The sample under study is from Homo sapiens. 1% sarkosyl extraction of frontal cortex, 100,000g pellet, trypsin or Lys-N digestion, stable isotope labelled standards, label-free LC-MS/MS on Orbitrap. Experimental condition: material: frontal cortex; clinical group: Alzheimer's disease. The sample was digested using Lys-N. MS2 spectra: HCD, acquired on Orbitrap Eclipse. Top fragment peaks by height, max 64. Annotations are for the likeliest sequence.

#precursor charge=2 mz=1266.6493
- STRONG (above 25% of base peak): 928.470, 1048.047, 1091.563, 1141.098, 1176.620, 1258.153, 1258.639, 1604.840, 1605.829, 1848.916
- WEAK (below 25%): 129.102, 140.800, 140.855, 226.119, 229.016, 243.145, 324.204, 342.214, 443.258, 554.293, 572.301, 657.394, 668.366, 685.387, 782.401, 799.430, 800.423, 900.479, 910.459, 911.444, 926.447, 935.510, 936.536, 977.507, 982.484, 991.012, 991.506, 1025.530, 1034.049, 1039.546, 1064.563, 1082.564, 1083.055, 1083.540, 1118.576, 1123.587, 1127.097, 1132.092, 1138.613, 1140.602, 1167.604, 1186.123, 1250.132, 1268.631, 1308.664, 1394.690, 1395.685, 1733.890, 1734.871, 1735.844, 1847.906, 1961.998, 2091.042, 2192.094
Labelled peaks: 1064.56 y9, 1394.69 y12, 1604.84 y14, 1733.89 y15, 1847.91 y16, 243.15 b2, 342.21 b3, 443.26 b4, 572.30 b5, 685.39 b6, 799.43 b7, 928.47 b8, 1025.53 b9, 1138.61 b10, 991.01 b17++, 1140.60 b20++, 226.12 b2-NH3, 324.20 b3-H2O, 554.29 b5-H2O, 668.37 b6-NH3, 782.40 b7-NH3, 910.46 b8-H2O, 911.44 b8-NH3, 1735.84 b15-H2O, 982.48 b17-NH3++, 1082.56 b19-NH3++, 1132.09 b20-NH3++, 1167.60 b21-NH3++, 657.39 a6, 900.48 a8, 1258.15 parent-NH3++
Possible identities: {"KNVTELNEPLSNEERNLLSVAY": 0.99}
Modified residues: none
Calculated mass: 2531.2867 Da
Precursor mass error: -1.1 ppm
Matched intensity: 38%
Source protein: 14-3-3 protein gamma (YWHAG, P61981)
Species: Homo sapiens
Neutral mass: 2531.284 Da
Order not fixed by the main ion series: K1-N2, S11-E13, E14-L17, L18-V20, A21-Y22